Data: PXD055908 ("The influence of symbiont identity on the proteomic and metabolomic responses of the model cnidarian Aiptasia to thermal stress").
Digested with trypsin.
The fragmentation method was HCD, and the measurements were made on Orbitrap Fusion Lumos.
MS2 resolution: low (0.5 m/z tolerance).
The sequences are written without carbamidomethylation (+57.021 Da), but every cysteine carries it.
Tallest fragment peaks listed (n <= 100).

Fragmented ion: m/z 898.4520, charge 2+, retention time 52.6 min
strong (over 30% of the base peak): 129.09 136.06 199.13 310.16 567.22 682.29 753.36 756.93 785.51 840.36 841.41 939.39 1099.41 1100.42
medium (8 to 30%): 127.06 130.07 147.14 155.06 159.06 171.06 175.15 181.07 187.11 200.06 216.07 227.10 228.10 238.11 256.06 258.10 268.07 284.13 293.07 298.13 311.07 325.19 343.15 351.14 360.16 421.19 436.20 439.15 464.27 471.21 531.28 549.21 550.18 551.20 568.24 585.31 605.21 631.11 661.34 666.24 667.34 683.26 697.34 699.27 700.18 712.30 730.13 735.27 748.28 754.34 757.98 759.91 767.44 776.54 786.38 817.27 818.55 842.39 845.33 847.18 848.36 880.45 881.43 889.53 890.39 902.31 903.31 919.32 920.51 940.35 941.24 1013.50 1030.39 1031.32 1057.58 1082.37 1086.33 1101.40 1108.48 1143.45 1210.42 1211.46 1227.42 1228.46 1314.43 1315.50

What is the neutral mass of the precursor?
That works out to 1794.889 Da: (m/z − 1.00728) × 2.

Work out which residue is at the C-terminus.
It is lysine (K).

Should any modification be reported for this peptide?
No reportable modification.

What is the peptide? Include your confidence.
LLGPTSQCVSSVQEYK
Confidence in the match: very strong

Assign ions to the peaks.
129.09: y1-H2O; 136.06: immonium Y; 147.14: y1; 199.13: a2; 227.10: b2; 256.06: a3; 284.13: b3; 293.07: y2-NH3; 310.16: y2; 421.19: y3-H2O; 439.15: y3; 464.27: b5-H2O; 549.21: y4-H2O; 550.18: y4-NH3 or y9++; 567.22: y4; 568.24: y4 isotope; 666.24: y5; 697.34: b7; 735.27: y6-H2O; 753.36: y6; 754.34: y6 isotope; 756.93: y13++; 785.51: y14++; 840.36: y7; 841.41: y7 isotope; 889.53: p-H2O++; 939.39: y8; 940.35: y8 isotope; 1099.41: y9; 1100.42: y9 isotope; 1227.42: y10; 1228.46: y10 isotope; 1314.43: y11; 1315.50: y11 isotope

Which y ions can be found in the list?
y1, y2, y3, y4, y5, y6, y7, y8, y9, y10, y11, y13 and y14.

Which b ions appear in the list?
b2, b3 and b7.